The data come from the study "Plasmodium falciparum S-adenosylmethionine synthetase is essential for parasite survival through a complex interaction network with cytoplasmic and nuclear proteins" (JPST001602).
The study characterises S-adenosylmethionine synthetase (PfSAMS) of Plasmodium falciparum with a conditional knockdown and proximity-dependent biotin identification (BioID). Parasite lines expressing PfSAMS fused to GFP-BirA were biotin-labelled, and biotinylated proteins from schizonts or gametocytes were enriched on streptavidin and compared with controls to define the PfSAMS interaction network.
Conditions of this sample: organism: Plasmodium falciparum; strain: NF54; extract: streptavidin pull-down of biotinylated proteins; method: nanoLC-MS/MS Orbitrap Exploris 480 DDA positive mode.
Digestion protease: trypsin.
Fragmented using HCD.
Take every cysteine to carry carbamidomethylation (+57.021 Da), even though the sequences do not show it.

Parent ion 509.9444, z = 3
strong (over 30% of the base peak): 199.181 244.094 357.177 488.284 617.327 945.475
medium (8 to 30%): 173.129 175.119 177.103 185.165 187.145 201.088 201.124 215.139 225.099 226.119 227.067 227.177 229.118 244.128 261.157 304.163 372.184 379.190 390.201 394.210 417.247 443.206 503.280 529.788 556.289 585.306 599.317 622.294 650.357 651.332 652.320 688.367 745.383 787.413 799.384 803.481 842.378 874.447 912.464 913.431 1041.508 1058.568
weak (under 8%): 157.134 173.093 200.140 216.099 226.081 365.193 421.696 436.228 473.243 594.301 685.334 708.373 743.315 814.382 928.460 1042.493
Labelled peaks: a_2 (199.181), b_2 (227.177), y_2-NH3 (244.128), y_2 (261.157), internal LDQ (357.177), y_3 (390.201), y_6^2+ (394.210), internal ASHF (443.206), y_8^2+ (473.243), y_4 (503.280), y_9^2+ (529.788), y_10-NH3^2+ (585.306), y_5 (650.357), y_11^2+ (651.332), y_6 (787.413), y_7 (874.447), y_8-NH3 (928.460), y_8 (945.475), y_9 (1058.568)
Peptide call: LLDQLASHFIENK
Match confidence: 99%
Share of listed intensity explained: 40% | Cleavages seen: 9 of 12 | Precursor neutral mass: 1526.811 Da